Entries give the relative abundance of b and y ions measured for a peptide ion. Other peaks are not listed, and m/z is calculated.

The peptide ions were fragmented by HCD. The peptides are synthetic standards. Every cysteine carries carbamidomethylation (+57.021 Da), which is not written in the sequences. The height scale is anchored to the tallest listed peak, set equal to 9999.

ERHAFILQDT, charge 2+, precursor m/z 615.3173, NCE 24
120.066 (600) "y1"
235.092 (1400) "y2"
286.151 (600) "b2"
321.161 (200) "b5^2"
363.151 (2800) "y3"
377.703 (1999) "b6^2"
423.210 (300) "b3"
434.245 (2300) "b7^2"
476.235 (2199) "y4"
494.247 (1300) "b4"
498.275 (6699) "b8^2"
550.796 (400) "y9^2"
555.788 (9999) "b9^2"
589.319 (1200) "y5"
641.315 (2600) "b5"
736.388 (2400) "y6"
754.399 (6298) "b6"
867.484 (4699) "b7"
944.484 (400) "y8"
995.542 (1000) "b8"

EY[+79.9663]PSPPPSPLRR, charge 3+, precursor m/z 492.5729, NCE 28
175.119 (700) "y1"
271.182 (400) "y4^2"
363.224 (1200) "y6^2"
373.080 (1000) "b2"
411.751 (4399) "y7^2"
460.277 (9999) "y8^2"
503.793 (2900) "y9^2"
541.357 (300) "y4"
552.320 (8197) "y10^2"
673.834 (100) "y11^2"
725.442 (600) "y6"
822.494 (300) "y7"

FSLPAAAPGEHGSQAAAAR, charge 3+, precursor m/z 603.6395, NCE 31
175.119 (300) "y1"
235.108 (1300) "b2"
246.156 (100) "y2"
317.193 (200) "y3"
388.230 (200) "y4"
434.723 (800) "y9^2"
459.267 (300) "y5"
499.244 (200) "y10^2"
527.755 (500) "y11^2"
576.281 (9999) "y12^2"
587.326 (300) "y6"
611.800 (2800) "y13^2"
647.318 (3100) "y14^2"
674.358 (400) "y7"
682.837 (3100) "y15^2"
731.379 (9501) "y8"
787.905 (400) "y17^2"
831.421 (200) "y18^2"
868.438 (1000) "y9"
997.481 (200) "y10"
1054.502 (400) "y11"
1151.555 (3200) "y12"
1222.585 (300) "b13"

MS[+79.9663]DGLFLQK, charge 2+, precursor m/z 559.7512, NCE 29
147.113 (7699) "y1"
275.171 (5097) "y2"
299.046 (2300) "b2"
388.255 (5200) "y3"
535.324 (9999) "y4"
648.408 (1899) "y5"
705.429 (9198) "y6"
820.456 (4899) "y7"
987.455 (5497) "y8"

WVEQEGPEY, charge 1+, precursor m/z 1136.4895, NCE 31
286.155 (8598) "b2"
408.177 (9999) "y3"
415.198 (6298) "b3"
465.198 (7997) "y4"
543.256 (3999) "b4"
594.241 (1899) "y5"
672.299 (4499) "b5"

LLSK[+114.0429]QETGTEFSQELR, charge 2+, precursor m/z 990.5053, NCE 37
175.119 (3200) "y1"
227.175 (1999) "b2"
288.203 (3798) "y2"
314.207 (300) "b3"
417.246 (1100) "y3"
545.304 (1300) "y4"
556.345 (400) "b4"
632.336 (2800) "y5"
779.405 (4299) "y6"
908.447 (2400) "y7"
1009.495 (2600) "y8"
1066.516 (8798) "y9"
1167.564 (9799) "y10"
1296.607 (9999) "y11"
1424.665 (7597) "y12"
1753.835 (700) "y14"

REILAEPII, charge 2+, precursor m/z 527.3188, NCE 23
132.102 (1300) "y1"
245.186 (200) "y2"
342.239 (2600) "y3"
356.703 (1100) "b6^2"
399.235 (100) "b3"
405.229 (4699) "b7^2"
461.771 (600) "b8^2"
471.281 (200) "y4"
512.319 (500) "b4"
583.356 (900) "b5"
712.399 (9999) "b6"
809.452 (300) "b7"
922.536 (2900) "b8"